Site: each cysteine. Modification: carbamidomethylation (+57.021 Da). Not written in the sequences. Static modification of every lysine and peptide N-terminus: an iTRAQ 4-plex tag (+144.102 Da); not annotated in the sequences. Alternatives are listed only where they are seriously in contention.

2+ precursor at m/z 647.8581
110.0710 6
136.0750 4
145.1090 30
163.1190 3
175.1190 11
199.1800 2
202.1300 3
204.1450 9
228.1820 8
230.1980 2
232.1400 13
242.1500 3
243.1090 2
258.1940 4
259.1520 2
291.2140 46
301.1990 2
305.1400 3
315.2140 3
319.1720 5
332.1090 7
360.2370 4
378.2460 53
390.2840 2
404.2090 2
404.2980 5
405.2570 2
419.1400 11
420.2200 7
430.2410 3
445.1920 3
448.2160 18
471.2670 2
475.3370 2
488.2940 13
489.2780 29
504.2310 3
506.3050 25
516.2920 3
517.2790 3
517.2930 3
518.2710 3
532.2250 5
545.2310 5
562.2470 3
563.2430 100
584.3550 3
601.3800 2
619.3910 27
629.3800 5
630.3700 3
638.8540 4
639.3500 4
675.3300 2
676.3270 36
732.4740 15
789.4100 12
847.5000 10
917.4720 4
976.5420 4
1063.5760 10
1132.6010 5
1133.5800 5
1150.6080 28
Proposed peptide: SSEDIIQSK 0.99
Monoisotopic mass: 1293.7020 Da
Backbone bonds with an ion: 8 of 8
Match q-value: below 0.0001
Precursor neutral mass: 1293.702 Da
Residues whose order the peaks leave open: none
Fragment annotation:
110.0710 6 n/a
136.0750 4 n/a
145.1090 30 tag ion
163.1190 3 n/a
175.1190 11 n/a
199.1800 2 n/a
202.1300 3 n/a
204.1450 9 a1
228.1820 8 n/a
230.1980 2 n/a
232.1400 13 b1
242.1500 3 int IQ
243.1090 2 n/a
258.1940 4 n/a
259.1520 2 n/a
291.2140 46 y1
301.1990 2 n/a
305.1400 3 n/a
315.2140 3 n/a
319.1720 5 b2
332.1090 7 int SED
360.2370 4 y2-H2O
378.2460 53 y2
390.2840 2 n/a
404.2090 2 n/a
404.2980 5 n/a
405.2570 2 n/a
419.1400 11 n/a
420.2200 7 a3
430.2410 3 n/a
445.1920 3 int SEDI
448.2160 18 b3
471.2670 2 n/a
475.3370 2 n/a
488.2940 13 y3-H2O
489.2780 29 y3-NH3
504.2310 3 n/a
506.3050 25 y3
516.2920 3 n/a
517.2790 3 n/a
517.2930 3 n/a
518.2710 3 n/a
532.2250 5 n/a
545.2310 5 b4-H2O
562.2470 3 n/a
563.2430 100 b4
584.3550 3 n/a
601.3800 2 y4-H2O
619.3910 27 y4
629.3800 5 n/a
630.3700 3 n/a
638.8540 4 p-H2O++
639.3500 4 p-NH3++
675.3300 2 n/a
676.3270 36 b5
732.4740 15 y5
789.4100 12 b6
847.5000 10 y6
917.4720 4 b7
976.5420 4 y7
1063.5760 10 y8
1132.6010 5 n/a
1133.5800 5 n/a
1150.6080 28 n/a

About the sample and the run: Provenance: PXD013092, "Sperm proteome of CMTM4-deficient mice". The analysed material came from Mus musculus. Sample conditions: material: sperm; itraq mix: Cmtm4 knockout and wild type. Digestion: trypsin. Acquisition instrument: Q Exactive.